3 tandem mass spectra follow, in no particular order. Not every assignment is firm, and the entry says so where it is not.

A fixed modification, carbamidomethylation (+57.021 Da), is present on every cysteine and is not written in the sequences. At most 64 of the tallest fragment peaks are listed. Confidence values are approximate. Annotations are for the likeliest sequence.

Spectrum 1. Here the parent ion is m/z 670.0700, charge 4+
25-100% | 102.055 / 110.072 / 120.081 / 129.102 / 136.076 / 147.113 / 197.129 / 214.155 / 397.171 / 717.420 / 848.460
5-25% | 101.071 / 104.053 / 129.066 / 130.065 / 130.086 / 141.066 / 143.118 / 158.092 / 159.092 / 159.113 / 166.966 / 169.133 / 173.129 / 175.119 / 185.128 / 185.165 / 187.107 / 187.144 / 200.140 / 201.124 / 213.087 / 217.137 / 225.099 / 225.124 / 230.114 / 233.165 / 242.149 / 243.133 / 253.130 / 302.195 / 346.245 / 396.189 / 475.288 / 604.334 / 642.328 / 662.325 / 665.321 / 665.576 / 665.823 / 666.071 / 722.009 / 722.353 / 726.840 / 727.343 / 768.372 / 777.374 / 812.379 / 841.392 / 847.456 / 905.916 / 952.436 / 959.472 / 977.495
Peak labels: a1+ = 101.071; immonium E = 102.055; immonium M = 104.053; immonium H = 110.072; immonium F = 120.081; y1-H2O+ = 129.102; y1-NH3+ = 130.086; y1+ = 147.113; IS-CO internal = 173.129; AK internal = 200.140; IS internal = 201.124; a2+ = 214.155; SH internal = 225.099; b2-NH3+ = 225.124; TQ internal = 230.114; b2+ = 242.149; LE internal = 243.133; y3+ = 346.245; b4-H2O+ = 396.189; b4-NH3+ = 397.171; y4+ = 475.288; y5+ = 604.334; b6-H2O+ = 642.328; b12-H2O++ = 662.325; parent-H2O++++ = 665.321; parent-NH3++++ = 665.576; parent-NH3++++ M+1 = 665.823; parent-NH3++++ M+2 = 666.071; y6+ = 717.420; y18+++ = 722.009; b13-H2O++ = 726.840; b13-NH3++ = 727.343; b14-H2O++ = 777.374; y21+++ = 812.379; b15-H2O++ = 841.392; y7+ = 848.460; b16-H2O++ = 905.916; y16++ = 952.436; y8-H2O+ = 959.472; y8+ = 977.495
Assignment: QIGDVFISHSQEETQEMLEEAKK as its M+1 isotope
Match confidence: 45%
Next best: QIGDVFISHSQ(+0.98)EETQEMLEEAKK, probability 25%; QIGDVFISHSQEETQ(+0.98)EMLEEAKK, probability 15%
Source protein: Prefoldin subunit 4 (PFDN4, Q9NQP4)

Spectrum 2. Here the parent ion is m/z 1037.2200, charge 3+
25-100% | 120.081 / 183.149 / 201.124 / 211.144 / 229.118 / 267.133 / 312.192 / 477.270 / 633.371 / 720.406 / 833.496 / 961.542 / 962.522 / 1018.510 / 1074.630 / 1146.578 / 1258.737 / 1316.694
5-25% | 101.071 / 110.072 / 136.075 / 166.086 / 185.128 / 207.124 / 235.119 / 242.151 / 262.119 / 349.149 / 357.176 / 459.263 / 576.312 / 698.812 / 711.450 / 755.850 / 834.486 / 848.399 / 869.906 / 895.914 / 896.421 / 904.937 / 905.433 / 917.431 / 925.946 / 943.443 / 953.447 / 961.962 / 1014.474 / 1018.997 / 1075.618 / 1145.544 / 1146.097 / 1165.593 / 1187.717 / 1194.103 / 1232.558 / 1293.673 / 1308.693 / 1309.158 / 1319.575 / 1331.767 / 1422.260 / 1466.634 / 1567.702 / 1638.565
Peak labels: immonium Q = 101.071; immonium H = 110.072; immonium F = 120.081; immonium Y = 136.075; y1+ = 166.086; IP-CO internal = 183.149; IA internal = 185.128; a2+ = 201.124; PH-CO internal = 207.124; IP internal = 211.144; b2+ = 229.118; PH internal = 235.119; LQ internal = 242.151; y2+ = 267.133; PIT internal = 312.192; GDIA internal = 357.176; y4-H2O+ = 459.263; y4+ = 477.270; b5+ = 576.312; y5+ = 633.371; y6+ = 720.406; y7+ = 833.496; b16++ = 869.906; b17-H2O++ = 917.431; b18-NH3++ = 953.447; y8+ = 961.542; b18++ = 961.962; b19++ = 1018.510; y9+ = 1074.630; b10+ = 1165.593; y10+ = 1187.717; y11+ = 1258.737; b24-NH3++ = 1308.693; b26++ = 1422.260
Assignment: DIIPHPSYLQ(+0.98)EGSQGDIALLQLSRPITF
Match confidence: 70%
Next best: DIIPHPSYLQEGSQGDIALLQLSRPITF as its M+1 isotope, probability 15%; DIIPHPSYLQEGSQ(+0.98)GDIALLQLSRPITF, probability 5%
Source protein: Prostasin (PRSS8, Q16651)

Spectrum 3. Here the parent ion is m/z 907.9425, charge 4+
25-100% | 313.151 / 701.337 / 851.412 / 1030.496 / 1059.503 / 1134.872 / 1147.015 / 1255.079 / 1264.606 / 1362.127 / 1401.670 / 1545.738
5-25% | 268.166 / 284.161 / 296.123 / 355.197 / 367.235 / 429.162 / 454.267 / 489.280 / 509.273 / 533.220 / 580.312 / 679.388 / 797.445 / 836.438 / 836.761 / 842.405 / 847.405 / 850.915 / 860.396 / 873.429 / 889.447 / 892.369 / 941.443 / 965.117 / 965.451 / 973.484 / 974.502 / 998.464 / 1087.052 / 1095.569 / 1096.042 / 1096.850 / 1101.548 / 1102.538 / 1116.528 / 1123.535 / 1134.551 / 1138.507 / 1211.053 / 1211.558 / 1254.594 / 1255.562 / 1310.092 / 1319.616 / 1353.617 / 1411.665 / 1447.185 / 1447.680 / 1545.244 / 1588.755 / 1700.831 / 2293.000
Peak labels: PVA internal = 268.166; SPV internal = 284.161; PQS internal = 313.151; SPVA internal = 355.197; PVAV internal = 367.235; PVAVS internal = 454.267; PQSPV internal = 509.273; PQSPVA internal = 580.312; y10++ = 701.337; y6-H2O+ = 842.405; y13++ = 850.915; y13++ M+1 = 851.412; y6+ = 860.396; y23+++ = 941.443; y24+++ = 965.117; y24+++ M+1 = 965.451; y7+ = 973.484; y26+++ = 1030.496; y27+++ = 1059.503; y8+ = 1101.548; y29+++ = 1134.551; y18-NH3++ = 1138.507; y18++ = 1147.015; y19++ = 1211.053; y19++ M+1 = 1211.558; y20++ = 1254.594; y9+ = 1264.606; y21-NH3++ = 1310.092; b24-H2O++ = 1319.616; y22-NH3++ = 1353.617; y22++ = 1362.127; y10+ = 1401.670; y23++ = 1411.665; y24++ = 1447.185; y24++ M+1 = 1447.680; y26++ = 1545.244; y26++ M+1 = 1545.738; y27++ = 1588.755; y13+ = 1700.831; y18+ = 2293.000
Assignment: VQPQSPVAVSQSKPGCYDNGKHYQINQQWER
Match confidence: 99%
Mods: only the fixed ones
Mass error: +3.6 ppm
Source protein: Fibronectin (FN1, P02751)
Order taken from the database: V1-Q2, P3-Q4, P6-V7, S10-Q11, P14-D18, N19-K21, N26-R31

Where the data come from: The sample under study is from Homo sapiens. The method of fragmentation was HCD.